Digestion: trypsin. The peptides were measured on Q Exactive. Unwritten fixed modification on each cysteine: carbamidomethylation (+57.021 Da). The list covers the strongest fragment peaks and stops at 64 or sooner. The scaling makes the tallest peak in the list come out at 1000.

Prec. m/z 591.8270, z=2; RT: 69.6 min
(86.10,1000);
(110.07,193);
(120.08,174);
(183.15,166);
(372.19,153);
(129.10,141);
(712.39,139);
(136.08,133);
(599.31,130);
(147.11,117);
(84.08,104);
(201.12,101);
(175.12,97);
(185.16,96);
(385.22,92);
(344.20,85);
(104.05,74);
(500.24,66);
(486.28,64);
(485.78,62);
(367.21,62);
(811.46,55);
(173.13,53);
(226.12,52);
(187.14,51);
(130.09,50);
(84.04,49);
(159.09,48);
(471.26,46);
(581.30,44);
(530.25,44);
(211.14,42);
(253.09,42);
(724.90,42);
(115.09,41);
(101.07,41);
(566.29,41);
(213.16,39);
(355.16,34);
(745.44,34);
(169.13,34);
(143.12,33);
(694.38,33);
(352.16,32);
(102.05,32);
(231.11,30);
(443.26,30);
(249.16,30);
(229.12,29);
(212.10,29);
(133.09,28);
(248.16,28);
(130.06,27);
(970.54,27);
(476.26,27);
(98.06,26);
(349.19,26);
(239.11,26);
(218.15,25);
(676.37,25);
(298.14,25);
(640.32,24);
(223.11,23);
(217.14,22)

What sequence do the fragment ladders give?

The uncharged mass of the precursor at m/z 591.8270 (2+) is 1181.639 Da.

Start at 19.018 (water plus a proton) and follow the y series from the C-terminus:
y1 147.11: +128.09 = K
y2 248.16: +101.05 = T
y3 385.22: +137.06 = H
y4 500.24: +115.02 = D
y5 599.31: +99.07 = V
y6 712.39: +113.08 = L/I
y7 811.46: +99.07 = V
Taking the last y ion from MH+ leaves 371.19 = an unresolved gap

b ladder as read from the N-terminus, with a proton (1.007) as the base:
b 372.19: +371.18 = an unresolved gap
b 471.26: +99.07 = V

So far the sequence reads <gap 371.18>VLVDHTK, with masses in place of the unread parts. I and L are not distinguished.

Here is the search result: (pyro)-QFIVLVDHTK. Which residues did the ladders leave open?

- (pyro)-QFI: calculated 371.185, observed 371.18
Total: 1181.644 Da calculated, 1181.639 Da from the precursor.

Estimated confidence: 0.99
Labelled peaks:
immonium L/I	86.10
immonium H	110.07
immonium F	120.08
b3+	372.19
y1-H2O+	129.10
y6+	712.39
y5+	599.31
y1+	147.11
immonium K-NH3	84.08
int(IV-CO)	185.16
y3+	385.22
a3+	344.20
y4+	500.24
y3-H2O+	367.21
y7+	811.46
y1-NH3+	130.09
a1+	84.04
b4+	471.26
y5-H2O+	581.30
int(DH)	253.09
immonium Q	101.07
int(IV)	213.16
y6-H2O+	694.38
int(VDH)	352.16
a2+	231.11
a4+	443.26
y2+	248.16
int(HT)	239.11